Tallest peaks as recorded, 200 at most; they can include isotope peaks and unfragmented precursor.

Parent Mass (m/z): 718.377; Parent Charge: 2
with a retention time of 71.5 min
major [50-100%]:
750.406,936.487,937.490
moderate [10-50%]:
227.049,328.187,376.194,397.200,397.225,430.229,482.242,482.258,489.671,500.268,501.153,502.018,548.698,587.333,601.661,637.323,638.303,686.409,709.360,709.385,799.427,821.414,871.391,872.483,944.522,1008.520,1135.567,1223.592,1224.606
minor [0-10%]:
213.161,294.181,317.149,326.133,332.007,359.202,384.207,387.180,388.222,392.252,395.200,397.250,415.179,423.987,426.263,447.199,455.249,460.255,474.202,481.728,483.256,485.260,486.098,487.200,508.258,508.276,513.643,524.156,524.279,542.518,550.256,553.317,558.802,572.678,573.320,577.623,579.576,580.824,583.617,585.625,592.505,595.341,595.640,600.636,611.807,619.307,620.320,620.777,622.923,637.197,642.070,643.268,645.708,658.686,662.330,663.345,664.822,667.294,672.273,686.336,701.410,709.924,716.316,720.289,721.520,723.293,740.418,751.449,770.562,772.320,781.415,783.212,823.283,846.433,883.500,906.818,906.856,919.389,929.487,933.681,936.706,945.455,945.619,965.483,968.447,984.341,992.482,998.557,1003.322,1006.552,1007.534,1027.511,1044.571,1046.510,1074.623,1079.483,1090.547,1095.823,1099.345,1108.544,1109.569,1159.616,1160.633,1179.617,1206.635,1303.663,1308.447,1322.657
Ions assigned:
395.200 → y3
508.276 → y4
637.323 → y5
750.406 → y6
936.487 → y7
1007.534 → y8
1223.592 → y10
1322.657 → y11
213.161 → b2
328.187 → b3
500.268 → b5
799.427 → b7
573.320 → y5-CH4SO
619.307 → y5-H2O
686.409 → y6-CH4SO
872.483 → y7-CH4SO
1044.571 → y9-CH4SO
1090.547 → y9-H2O
482.258 → b5-H2O
781.415 → b7-H2O
709.385 → parent-H2O 2+
937.490 → y7 isotope
Possible peptides:
1) LVDTAWLEIM[Oxidation]TK (0.99)
Modifications: oxidation on M10; Molecular formula: C65H106N14O20S; Backbone bonds with an ion: 9 of 11; Species: Bos taurus; Precursor neutral mass: 1434.739 Da; Stretches of unproven order: M10-K12

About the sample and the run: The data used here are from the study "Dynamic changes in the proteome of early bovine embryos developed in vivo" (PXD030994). Sample organism: Bos taurus. The peptides result from digestion with trypsin. The mass spectrometer used for acquisition was timsTOF Pro.